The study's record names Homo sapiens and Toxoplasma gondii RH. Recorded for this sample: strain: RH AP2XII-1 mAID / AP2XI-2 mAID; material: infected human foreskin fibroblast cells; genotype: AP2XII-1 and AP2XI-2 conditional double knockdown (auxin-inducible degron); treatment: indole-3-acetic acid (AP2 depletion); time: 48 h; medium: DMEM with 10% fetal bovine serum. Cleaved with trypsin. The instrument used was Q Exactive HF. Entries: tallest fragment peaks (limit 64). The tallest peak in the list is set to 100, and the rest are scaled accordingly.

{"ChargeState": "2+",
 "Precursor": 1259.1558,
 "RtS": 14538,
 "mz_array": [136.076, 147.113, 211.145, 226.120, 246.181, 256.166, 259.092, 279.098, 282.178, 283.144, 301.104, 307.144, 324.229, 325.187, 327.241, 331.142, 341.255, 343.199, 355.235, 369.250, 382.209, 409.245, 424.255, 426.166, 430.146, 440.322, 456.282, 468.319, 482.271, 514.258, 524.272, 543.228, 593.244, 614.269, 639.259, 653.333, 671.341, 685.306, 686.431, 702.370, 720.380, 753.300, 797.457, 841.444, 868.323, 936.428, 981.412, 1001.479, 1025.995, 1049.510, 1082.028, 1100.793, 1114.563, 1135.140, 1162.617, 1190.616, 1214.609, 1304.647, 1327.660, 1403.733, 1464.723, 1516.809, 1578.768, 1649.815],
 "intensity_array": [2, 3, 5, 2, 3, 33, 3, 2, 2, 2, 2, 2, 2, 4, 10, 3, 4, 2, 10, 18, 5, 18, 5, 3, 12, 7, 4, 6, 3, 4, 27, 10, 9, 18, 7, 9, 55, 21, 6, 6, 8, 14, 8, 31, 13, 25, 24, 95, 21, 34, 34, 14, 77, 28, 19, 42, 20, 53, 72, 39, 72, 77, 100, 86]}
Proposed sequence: VGVVLSGGQAAGGHNVIC[Carbamidomethyl]GIFDYVK (0.99)
Calculated mass: 2516.2846 Da
Precursor error: +5.0 ppm
Matched intensity: 70%
Source protein: Pyrophosphate--fructose 6-phosphate 1-phosphotransferase (BN1205_067980, B9Q857)
Residues: 133-157
Organism: Toxoplasma gondii
Measured neutral mass: 2516.297 Da
Order not fixed by the main ion series: V1-V3, S6-Q9, N15-V16, G19-I20
Interpreted peaks:
147.113,y1
246.181,y2
409.245,y3
524.272,y4
671.341,y5
841.444,y7
1001.479,y8
1114.563,y9
1327.660,y11
1464.723,y12
1578.768,y14
1649.815,y15
1082.028,y21++
256.166,b3
355.235,b4
468.319,b5
797.457,b9
1190.616,b14
1403.733,b16
702.370,b16++
1516.809,b17
653.333,y5-H2O
327.241,a4
440.322,a5
279.098,int DY
331.142,int IC[Carbamidomethyl]G
369.250,int GVVL
426.166,int FDY
136.076,imm. Y